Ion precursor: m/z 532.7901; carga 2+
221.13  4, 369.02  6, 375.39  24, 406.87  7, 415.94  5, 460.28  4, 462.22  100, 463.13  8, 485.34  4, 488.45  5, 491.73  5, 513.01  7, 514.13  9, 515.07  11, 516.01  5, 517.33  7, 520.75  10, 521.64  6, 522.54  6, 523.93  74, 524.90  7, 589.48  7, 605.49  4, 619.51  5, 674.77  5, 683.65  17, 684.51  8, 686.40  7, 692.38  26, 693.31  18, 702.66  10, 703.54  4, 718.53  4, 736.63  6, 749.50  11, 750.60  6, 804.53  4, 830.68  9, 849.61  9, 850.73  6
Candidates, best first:
- SFQLEITAR - confident, 99%
Modified residues: none
Molecular formula: C47H77N13O15
Mass error: -0.5 ppm
Matched intensity: 24%
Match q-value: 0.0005
Source protein: Pentacotripeptide-repeat region of PRORP domain-containing protein (SELMODRAFT_415910, D8RYK5)
Protein positions: 221-229
Organism: Selaginella moellendorffii
Neutral mass: 1063.566 Da
Residues the ladder does not order: S1-F2, T7-R9
Ions assigned: y(5) = 589.48, y(6) = 702.66, y(7) = 830.68, y(7)^2 = 415.94, b(5) = 605.49, b(6) = 718.53, p-18^2 = 523.93, y(6) isotope = 703.54

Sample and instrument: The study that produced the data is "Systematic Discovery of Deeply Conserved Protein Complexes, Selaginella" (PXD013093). Sample species: Selaginella moellendorffii. Native extract in Tris/NaCl/NP40 buffer; SEC or triple-column ion exchange (PolyWax, PolyWax, PolyCAT) HPLC fractionation; SP3 or ultrafiltration buffer exchange, reduction/alkylation, trypsin digest, C18 desalting; 75 min data-dependent LC-MS/MS on Orbitrap Fusion/Lumos. Sample conditions: run type: fraction series; material: green tissue; extract: native protein extract, size exclusion chromatography; fraction: SEC fraction 06. enzyme=trypsin. MS/MS acquired on Orbitrap Fusion Lumos. Low-resolution MS/MS; allow 0.5 m/z on fragment masses.